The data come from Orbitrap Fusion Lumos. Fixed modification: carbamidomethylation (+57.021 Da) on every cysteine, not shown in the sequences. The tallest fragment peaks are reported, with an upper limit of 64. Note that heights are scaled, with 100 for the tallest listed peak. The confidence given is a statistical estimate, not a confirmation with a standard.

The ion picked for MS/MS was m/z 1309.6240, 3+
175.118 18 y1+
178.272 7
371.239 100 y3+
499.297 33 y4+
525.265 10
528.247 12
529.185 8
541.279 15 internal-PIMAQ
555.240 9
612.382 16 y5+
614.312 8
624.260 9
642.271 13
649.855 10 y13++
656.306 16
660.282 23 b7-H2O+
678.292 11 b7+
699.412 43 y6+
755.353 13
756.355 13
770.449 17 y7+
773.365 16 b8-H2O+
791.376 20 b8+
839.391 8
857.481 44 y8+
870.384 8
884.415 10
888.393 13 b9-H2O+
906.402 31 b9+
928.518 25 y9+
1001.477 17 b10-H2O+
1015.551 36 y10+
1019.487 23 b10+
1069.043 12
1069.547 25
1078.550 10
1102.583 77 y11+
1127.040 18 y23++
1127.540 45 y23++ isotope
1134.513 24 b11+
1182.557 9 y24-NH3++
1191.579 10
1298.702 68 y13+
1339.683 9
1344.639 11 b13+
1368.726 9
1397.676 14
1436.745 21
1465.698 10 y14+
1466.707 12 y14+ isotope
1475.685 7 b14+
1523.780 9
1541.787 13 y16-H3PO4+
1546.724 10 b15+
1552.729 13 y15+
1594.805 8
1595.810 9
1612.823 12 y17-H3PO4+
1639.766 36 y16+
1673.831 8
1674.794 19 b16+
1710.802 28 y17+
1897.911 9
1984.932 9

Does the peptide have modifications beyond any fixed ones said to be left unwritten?
Yes. Modification list: phosphorylation on S26.

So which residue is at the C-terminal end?
It is arginine (R).

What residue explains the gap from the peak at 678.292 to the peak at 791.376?
The gap equals 113.084 and corresponds to leucine or isoleucine (L/I), which has a residue mass of 113.084.

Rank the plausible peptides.
SSSESSLLDIDPIMAQPTASSVASSS[Phospho]PVSSASASLQPVR
Match confidence: 0.95